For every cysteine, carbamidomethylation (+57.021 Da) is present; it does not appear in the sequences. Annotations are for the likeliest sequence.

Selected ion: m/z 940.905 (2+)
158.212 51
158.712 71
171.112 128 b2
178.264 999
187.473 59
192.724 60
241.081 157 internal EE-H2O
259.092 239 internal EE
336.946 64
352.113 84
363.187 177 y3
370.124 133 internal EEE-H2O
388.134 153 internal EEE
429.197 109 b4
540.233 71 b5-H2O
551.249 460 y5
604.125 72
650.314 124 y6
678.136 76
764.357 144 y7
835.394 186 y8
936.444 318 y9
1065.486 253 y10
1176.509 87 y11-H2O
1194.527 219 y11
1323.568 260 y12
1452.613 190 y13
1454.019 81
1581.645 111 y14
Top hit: AVEEEEEETANVGMSEK
ID confidence: near certain, 99%
Intensity explained: 69% | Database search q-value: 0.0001 | Source protein: Microtubule associated protein 1A (MAP1A, A0A096NSP2) | Location: 937-953 | Order not fixed by the main ion series: A1-V2, G13-M14, S15-K17

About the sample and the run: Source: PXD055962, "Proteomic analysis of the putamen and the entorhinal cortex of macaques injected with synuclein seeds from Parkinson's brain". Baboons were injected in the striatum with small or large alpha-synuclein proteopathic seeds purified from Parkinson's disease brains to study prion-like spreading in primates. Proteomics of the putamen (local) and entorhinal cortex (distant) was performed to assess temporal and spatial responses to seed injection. Experimental condition: organism: Papio (baboon). Cleaved with trypsin. Recorded with HCD fragmentation (instrument: Orbitrap Fusion Lumos).